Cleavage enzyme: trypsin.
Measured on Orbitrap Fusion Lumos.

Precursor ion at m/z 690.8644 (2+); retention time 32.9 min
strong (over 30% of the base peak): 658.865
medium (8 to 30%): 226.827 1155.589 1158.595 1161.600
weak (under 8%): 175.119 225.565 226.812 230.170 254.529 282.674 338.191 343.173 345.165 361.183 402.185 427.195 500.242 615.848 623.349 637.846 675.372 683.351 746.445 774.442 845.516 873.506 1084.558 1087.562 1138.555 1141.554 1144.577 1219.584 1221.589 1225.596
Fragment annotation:
- y1 +R, 175.119
- y3 +GE, 361.183
- b4, 675.372
- b5 +V, 774.442
- b6 +V, 873.506
- y3-H2O, 343.173
- y6-NH3++, 345.165
- a5, 746.445
- a6, 845.516
- parent-CH4SO++, 658.865
Putative peptide: (tmtpro)-GANQVVM(ox)GER (0.90)
Molecular formula: C50[13C]7H98N16[15N]2O19S
Calculated monoisotopic mass: 1379.7152 Da
Precursor error: -0.7 ppm
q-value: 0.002
Order not shown by the fragments: G1-Q4, G8-E9